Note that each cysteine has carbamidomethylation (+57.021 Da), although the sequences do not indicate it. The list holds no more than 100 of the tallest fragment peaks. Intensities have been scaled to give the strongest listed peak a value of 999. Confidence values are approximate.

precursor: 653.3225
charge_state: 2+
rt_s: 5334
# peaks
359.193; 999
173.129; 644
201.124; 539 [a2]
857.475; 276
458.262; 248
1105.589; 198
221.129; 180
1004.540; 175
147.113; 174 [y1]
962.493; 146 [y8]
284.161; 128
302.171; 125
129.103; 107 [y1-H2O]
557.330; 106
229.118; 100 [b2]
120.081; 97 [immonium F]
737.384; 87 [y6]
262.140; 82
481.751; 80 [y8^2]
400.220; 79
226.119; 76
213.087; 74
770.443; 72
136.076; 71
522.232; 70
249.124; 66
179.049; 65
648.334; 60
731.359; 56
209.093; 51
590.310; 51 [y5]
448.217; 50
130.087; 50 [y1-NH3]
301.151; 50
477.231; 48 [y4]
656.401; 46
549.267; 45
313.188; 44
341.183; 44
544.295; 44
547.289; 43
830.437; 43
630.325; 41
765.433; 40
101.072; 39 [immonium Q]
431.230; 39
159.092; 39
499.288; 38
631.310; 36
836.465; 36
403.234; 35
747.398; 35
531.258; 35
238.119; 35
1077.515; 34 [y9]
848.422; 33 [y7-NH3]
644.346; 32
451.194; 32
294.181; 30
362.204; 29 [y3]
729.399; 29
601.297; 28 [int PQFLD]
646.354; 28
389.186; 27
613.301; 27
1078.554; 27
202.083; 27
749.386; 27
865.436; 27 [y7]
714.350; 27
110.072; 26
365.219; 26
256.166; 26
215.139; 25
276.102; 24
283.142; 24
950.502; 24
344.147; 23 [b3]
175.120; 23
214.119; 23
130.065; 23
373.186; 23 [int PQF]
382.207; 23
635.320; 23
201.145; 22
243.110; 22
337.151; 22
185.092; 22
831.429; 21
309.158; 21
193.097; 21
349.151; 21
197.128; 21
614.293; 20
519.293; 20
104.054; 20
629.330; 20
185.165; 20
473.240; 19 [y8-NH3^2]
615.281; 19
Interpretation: DLDPQFLDTNK
Match confidence: 99%
Calculated mass: 1304.6248 Da
Precursor mass error: +4.3 ppm
Share of listed intensity explained: 24%
Bond coverage: 8 of 10
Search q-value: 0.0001
Probable second peptide in the scan: SLTFSNVVVPDK, charge 2, m/z 653.36; its peaks: 262.140: y2, 302.171: b3, 359.193: y3, 458.262: y4, 557.330: y5, 656.401: y6, 749.386: b7, 770.443: y7, 857.475: y8, 1004.540: y9, 1105.589: y10

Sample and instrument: Proteins were cut into peptides with trypsin. Fragmentation mode: HCD.